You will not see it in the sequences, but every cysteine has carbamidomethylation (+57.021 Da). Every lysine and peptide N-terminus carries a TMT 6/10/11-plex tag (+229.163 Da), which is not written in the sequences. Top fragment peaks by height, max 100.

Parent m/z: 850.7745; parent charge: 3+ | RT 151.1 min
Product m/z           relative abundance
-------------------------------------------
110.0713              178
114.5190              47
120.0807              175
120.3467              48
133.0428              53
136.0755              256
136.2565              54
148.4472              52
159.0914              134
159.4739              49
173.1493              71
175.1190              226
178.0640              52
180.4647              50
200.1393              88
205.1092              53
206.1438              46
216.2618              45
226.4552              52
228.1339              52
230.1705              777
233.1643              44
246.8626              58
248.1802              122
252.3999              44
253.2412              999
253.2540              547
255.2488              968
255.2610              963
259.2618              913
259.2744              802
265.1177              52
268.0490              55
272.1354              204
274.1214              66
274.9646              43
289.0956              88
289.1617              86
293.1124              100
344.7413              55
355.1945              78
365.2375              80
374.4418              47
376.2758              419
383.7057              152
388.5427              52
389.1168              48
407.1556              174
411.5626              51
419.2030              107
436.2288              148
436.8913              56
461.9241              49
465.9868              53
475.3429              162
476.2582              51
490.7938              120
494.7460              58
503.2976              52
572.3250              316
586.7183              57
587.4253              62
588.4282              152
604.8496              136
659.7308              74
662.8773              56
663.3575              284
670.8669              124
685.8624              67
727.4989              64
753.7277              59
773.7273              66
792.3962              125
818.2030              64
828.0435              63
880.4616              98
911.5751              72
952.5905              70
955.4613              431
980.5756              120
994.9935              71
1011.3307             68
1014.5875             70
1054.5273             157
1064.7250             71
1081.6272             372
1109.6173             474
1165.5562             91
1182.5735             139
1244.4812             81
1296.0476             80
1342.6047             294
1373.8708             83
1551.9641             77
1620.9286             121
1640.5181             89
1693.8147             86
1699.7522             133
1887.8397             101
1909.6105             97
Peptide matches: {"KTYEEVCQVYENIFNR": "99%"}
Mass error: +1.0 ppm
Explained intensity: 32%
Cleavages seen: 14 of 15
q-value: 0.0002
Protein match: Prolyl-tRNA synthetase (MGAL_10B062011, A0A8B6EXV2)
Protein positions: 54-69
Organism: Mytilus galloprovincialis
Neutral mass: 2549.302 Da
Ion assignments: imm(F) 120.0807; imm(C(cam)) 133.0428; imm(Y) 136.0755; y1 175.1190; whole tag 230.1705; y2-NH3 272.1354; y2 289.1617; b2++ 344.7413; int(YEN) 407.1556; y3-NH3 419.2030; y3 436.2288; b4++ 490.7938; b1 587.4253; b6++ 604.8496; y5 663.3575; y6 792.3962; y7 955.4613; b4 980.5756; y8 1054.5273; a5 1081.6272; b5 1109.6173; y9-NH3 1165.5562; y9 1182.5735; y10 1342.6047; y13 1699.7522

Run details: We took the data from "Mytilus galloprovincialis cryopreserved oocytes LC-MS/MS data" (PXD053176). Sampled organism(s): Mytilus galloprovincialis. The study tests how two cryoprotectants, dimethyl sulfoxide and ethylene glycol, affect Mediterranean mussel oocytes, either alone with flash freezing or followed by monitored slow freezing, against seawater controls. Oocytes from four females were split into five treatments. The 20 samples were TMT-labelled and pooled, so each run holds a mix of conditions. Peptides were produced with trypsin as the protease. Acquired on LTQ Orbitrap Elite.